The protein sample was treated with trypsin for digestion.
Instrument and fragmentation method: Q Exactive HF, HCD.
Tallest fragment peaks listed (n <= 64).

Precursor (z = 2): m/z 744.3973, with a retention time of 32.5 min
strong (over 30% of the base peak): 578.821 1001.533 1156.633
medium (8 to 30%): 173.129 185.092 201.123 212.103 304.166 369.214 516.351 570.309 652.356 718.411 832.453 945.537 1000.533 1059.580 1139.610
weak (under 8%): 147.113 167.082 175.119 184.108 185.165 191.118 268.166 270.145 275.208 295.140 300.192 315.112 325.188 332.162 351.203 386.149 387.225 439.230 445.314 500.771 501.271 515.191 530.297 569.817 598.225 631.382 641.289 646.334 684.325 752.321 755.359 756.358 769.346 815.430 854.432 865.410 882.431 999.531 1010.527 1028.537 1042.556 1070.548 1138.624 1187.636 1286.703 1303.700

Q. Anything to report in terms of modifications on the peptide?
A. Yes. On the peptide: acetylation on the N-terminus.

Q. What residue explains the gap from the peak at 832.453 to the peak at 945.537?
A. The spacing of 113.084 matches leucine or isoleucine (L/I), whose residue mass is 113.084.

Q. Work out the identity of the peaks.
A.
147.11	y1 +K
275.21	y2 +K
445.31	y4 +GL
516.35	y5 +A
631.38	y6 +D
718.41	y7 +S
832.45	y8 +N
945.54	y9 +L
1059.58	y10 +N
530.30	y10^2
1156.63	y11 +P
578.82	y11^2
1303.70	y12 +F
652.36	y12^2
185.09	b2 +(+42.01)-AA
332.16	b3 +F
815.43	y8-NH3
1042.56	y10-NH3
1138.62	y11-H2O
1139.61	y11-NH3
569.82	y11-H2O^2
570.31	y11-NH3^2
167.08	b2-H2O
304.17	a3
184.11	internal PN-CO
212.10	internal PN
325.19	internal PNL
439.23	internal PNLN
641.29	internal PNLNSD

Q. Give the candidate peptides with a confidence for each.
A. (+42.01)-AAFPNLNSDAGLKK [confident, 99%]

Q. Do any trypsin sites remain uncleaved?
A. No cut occurred after K13, so the count is 1.

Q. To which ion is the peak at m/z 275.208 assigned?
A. The ion at m/z 275.208 is y2, corresponding to the last 2 residues (KK), charge 1+.